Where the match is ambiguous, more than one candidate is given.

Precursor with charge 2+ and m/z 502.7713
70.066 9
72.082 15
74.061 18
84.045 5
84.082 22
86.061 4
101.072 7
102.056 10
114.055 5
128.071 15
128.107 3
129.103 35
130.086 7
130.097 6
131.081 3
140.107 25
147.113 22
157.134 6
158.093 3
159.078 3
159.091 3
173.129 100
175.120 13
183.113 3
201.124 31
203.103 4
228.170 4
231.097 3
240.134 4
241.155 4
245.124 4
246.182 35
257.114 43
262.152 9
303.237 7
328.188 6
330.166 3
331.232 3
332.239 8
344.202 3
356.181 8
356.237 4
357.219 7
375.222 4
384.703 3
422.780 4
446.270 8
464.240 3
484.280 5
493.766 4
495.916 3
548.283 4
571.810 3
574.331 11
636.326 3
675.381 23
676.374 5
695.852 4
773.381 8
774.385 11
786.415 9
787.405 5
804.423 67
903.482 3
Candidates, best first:
1. TVETQK(prop)SR, probability 0.90
Elemental formula: C41H73N13O16
Calculated monoisotopic mass: 1003.5298 Da
Precursor error: -1.8 ppm
Cleavages seen: 7 of 7
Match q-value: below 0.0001
Source protein: E3 ubiquitin-protein ligase TRIM21 (TRIM21, P19474)
Position in protein: 170-177
Observed mass: 1003.528 Da
Residues whose order the peaks leave open: none
Peak annotations: 175.120 y1, 262.152 y2, 446.270 y3, 574.331 y4, 675.381 y5, 804.423 y6, 903.482 y7, 201.124 b2, 330.166 b3, 158.093 y1-NH3, 245.124 y2-NH3, 786.415 y6-H2O, 787.405 y6-NH3, 183.113 b2-H2O, 74.061 a1, 173.129 a2, 493.766 precursor-H2O 2+, 203.103 int. ET-CO, 231.097 int. ET, 72.082 immonium V, 84.045 immonium E-H2O, 101.072 immonium Q, 102.056 immonium E

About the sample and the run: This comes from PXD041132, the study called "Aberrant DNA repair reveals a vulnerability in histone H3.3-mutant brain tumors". Origin (species): Homo sapiens. Recorded for this sample: strain: U2OS; material: cells (histone gel bands from total extract). Digested with trypsin. Recorded with HCD fragmentation (instrument: Q Exactive HF).